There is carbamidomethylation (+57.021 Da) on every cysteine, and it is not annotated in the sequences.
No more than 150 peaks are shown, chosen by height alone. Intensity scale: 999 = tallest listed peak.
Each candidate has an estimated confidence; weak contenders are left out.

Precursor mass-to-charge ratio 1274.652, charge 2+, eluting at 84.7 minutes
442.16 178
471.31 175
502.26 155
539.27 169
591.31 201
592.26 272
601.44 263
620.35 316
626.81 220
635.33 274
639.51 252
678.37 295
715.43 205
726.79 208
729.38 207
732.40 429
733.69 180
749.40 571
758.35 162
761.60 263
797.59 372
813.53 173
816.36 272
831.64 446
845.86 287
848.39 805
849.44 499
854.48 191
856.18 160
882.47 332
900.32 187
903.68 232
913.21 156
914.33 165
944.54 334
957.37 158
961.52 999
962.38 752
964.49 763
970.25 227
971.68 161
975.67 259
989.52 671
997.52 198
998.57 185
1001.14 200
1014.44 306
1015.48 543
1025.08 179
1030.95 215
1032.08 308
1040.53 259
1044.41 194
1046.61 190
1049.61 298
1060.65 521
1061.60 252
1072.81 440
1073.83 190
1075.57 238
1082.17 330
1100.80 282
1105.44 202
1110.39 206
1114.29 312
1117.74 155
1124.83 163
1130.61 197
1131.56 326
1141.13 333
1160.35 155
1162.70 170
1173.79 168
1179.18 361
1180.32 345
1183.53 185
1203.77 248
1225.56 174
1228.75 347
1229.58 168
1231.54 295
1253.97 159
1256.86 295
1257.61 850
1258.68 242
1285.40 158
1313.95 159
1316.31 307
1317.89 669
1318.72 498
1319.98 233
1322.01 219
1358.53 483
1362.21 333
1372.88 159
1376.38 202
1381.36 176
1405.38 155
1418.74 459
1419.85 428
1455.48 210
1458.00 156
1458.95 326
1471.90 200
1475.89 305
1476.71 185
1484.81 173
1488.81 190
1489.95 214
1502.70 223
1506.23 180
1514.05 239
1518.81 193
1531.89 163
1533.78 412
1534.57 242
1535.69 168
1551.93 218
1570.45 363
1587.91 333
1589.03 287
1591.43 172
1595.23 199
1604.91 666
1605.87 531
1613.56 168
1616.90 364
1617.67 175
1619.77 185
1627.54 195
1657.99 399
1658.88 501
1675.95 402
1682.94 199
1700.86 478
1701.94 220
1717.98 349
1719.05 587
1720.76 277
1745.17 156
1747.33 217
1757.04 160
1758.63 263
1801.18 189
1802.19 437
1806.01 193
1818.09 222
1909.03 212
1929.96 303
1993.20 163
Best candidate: VAVSGGNFVLADTGSLVIVESEGN(deam)GR
Chance of being right: 80%
Measured neutral mass: 2547.289 Da
Ion assignments:
  620.35 y6
  749.40 y7
  848.39 y8
  961.52 y9
  1060.65 y10
  1173.79 y11
  1317.89 y13
  1418.74 y14
  1533.78 y15
  1604.91 y16
  1717.98 y17
  471.31 b6
  732.40 b8
  831.64 b9
  944.54 b10
  1015.48 b11
  1130.61 b12
  1231.54 b13
  1488.81 b16
  1587.91 b17
  1700.86 b18
  715.43 b8-NH3
  813.53 b9-H2O
  997.52 b11-H2O
  1682.94 b18-H2O
  849.44 y8 iso1
  962.38 y9 iso1
  1061.60 y10 iso1
  1318.72 y13 iso1
  1419.85 y14 iso1
  1489.95 b16 iso1
  1589.03 b17 iso1
  1605.87 y16 iso1
  1701.94 b18 iso1

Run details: This sample is of Cutibacterium granulosum DSM 20700 origin. The protein sample was treated with trypsin for digestion. The fragmentation method was CID, and the measurements were made on Orbitrap Fusion Lumos. Low-resolution MS/MS; allow 0.5 m/z on fragment masses.